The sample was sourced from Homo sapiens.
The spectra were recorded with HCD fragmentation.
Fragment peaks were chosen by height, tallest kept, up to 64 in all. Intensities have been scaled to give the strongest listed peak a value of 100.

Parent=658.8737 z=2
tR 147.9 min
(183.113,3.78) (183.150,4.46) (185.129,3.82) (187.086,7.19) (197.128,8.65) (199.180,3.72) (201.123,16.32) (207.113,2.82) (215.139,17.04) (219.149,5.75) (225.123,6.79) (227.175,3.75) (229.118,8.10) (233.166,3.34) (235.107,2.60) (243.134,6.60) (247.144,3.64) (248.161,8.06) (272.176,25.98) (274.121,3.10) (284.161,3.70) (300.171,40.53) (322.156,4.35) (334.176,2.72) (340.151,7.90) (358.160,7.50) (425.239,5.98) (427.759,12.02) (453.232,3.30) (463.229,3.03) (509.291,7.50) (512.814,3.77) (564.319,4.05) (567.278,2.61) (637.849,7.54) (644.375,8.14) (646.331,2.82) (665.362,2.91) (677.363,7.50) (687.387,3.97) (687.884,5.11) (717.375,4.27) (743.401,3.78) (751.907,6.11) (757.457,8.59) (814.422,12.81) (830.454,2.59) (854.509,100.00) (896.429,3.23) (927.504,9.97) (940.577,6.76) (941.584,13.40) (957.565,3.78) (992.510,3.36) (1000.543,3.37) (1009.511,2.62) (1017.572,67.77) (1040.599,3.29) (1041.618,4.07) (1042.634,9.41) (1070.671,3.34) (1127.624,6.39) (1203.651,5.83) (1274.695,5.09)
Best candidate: IWYPLNLLER
Est. probability: 0.99
Mods: none
Formula: C64H97N15O15
Monoisotopic mass: 1315.7289 Da
Share of listed intensity explained: 55%
Cleavages seen: 5 of 9
Observed mass: 1315.733 Da
Peak assignments: 199.180 [int. LL-CO], 215.139 [int. LE-CO], 225.123 [int. LE-H2O], 227.175 [int. LL], 243.134 [int. LE], 272.176 [a2+], 300.171 [b2+], 427.759 [y7++], 463.229 [b3+], 509.291 [y8++], 644.375 [y5+], 757.457 [y6+], 854.509 [y7+], 1000.543 [y8-NH3+], 1017.572 [y8+], 1203.651 [y9+]